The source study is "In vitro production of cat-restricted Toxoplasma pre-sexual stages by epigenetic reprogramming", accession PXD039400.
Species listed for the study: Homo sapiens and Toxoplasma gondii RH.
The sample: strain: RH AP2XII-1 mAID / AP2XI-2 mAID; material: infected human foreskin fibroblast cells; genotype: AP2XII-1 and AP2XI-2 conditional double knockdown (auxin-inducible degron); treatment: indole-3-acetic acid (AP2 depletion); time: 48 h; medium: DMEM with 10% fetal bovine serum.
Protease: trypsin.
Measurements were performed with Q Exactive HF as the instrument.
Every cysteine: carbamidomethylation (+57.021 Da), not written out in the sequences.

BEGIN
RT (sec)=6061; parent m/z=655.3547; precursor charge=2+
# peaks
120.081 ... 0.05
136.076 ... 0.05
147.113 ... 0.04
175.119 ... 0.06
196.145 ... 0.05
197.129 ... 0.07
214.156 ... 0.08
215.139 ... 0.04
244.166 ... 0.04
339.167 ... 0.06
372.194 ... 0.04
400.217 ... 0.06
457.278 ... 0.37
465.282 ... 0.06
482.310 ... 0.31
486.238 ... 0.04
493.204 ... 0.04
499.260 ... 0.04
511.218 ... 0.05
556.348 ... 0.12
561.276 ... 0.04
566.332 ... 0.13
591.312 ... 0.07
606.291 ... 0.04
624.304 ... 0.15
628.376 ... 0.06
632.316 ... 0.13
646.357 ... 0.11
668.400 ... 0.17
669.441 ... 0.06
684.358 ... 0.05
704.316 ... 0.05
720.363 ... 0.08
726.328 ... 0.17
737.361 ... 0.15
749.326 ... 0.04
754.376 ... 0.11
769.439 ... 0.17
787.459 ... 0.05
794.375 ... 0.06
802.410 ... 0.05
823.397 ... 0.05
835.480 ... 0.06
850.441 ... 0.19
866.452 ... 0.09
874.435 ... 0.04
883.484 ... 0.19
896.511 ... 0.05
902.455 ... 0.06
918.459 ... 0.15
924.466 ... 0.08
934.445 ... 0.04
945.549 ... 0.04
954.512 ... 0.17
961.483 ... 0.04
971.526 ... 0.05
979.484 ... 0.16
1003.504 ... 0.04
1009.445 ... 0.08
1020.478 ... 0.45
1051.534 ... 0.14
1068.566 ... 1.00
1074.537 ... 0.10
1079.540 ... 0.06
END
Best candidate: QINANTWPPLR (prob. 0.99)
Mass error: +0.7 ppm
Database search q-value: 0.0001
Interpreted peaks: y1 = 175.12, y4 = 482.31, y5 = 668.40, y6 = 769.44, y7 = 883.48, y8 = 954.51, y9 = 1068.57, y4-NH3 = 465.28, y7-NH3 = 866.45, y9-NH3 = 1051.53, b3-NH3 = 339.17, b6-H2O = 624.30, a2 = 214.16, p-H2O 2+ = 646.36